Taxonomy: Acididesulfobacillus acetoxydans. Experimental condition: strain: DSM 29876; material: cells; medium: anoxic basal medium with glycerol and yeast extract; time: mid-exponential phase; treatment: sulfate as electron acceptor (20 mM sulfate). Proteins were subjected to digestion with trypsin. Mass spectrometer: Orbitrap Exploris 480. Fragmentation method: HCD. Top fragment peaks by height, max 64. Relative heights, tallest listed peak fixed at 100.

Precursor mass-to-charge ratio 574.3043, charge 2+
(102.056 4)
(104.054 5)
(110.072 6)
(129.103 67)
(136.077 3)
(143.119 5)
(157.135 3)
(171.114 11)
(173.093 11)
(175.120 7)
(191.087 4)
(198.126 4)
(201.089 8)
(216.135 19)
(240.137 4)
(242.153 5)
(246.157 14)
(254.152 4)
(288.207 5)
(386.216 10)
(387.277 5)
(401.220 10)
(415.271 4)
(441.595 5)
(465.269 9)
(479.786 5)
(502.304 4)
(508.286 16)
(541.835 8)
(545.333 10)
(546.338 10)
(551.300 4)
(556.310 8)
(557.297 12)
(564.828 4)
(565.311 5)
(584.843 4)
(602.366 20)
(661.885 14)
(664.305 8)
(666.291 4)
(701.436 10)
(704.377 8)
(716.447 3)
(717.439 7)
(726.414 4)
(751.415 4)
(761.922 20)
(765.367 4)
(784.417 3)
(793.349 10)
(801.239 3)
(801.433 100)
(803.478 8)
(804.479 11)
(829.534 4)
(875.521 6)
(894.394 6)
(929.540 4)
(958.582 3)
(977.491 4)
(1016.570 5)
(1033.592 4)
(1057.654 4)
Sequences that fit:
1) MSKPAMDVLR, 99%
Modified residues: none | Chemical formula: C48H86N14O14S2 | Precursor error: +4.5 ppm | Share of listed intensity explained: 29% | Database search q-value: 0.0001 | Measured neutral mass: 1146.594 Da
What each peak is: [(801.43, "y7"), (401.22, "y7 2+"), (465.27, "y8 2+"), (704.38, "y6"), (175.12, "y1"), (387.28, "y3"), (565.31, "precursor-H2O 2+"), (288.21, "y2"), (1016.57, "y9"), (104.05, "imm(M)"), (929.54, "y8"), (502.30, "y4"), (191.09, "a2"), (784.42, "y7-NH3")]
Probable second peptide in the scan: AEAEHQVEKVGKELR, charge 3, m/z 574.98; its peaks: b2 201.09, y5 602.37, b6 666.29, y6 701.44, y7 829.53, y8 958.58